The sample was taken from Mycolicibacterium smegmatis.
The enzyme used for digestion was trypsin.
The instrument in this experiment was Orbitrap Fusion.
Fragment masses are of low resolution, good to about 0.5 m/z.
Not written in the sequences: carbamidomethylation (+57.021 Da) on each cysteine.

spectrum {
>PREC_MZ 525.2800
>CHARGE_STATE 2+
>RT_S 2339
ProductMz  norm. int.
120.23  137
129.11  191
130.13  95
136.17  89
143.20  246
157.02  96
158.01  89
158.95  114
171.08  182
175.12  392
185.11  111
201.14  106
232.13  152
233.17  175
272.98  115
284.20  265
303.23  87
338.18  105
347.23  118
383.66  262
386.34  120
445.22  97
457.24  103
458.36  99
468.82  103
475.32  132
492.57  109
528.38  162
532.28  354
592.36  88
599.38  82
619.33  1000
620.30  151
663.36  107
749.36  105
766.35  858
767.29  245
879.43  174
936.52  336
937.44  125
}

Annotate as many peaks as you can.
mz,ion
120.23,F immonium
136.17,Y immonium
143.20,a2
157.02,y1-H2O
171.08,b2
175.12,y1
284.20,b3
338.18,y2
383.66,y6^2
457.24,y3-H2O
468.82,y8^2
475.32,y3
532.28,y4
619.33,y5
620.30,y5+i
749.36,y6-NH3
766.35,y6
767.29,y6+i
879.43,y7
936.52,y8
937.44,y8+i

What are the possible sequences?
LGLFSGHYR
Confidence: 0.99

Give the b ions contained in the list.
b2 and b3.

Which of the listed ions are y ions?
y1, y2, y3, y4, y5, y6, y7 and y8.

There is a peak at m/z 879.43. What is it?
The peak at m/z 879.43 is assigned to y7, which represents the last 7 residues (LFSGHYR), charge 1+.

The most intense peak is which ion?
At m/z 619.33: y5, corresponding to the last 5 residues (SGHYR), charge 1+.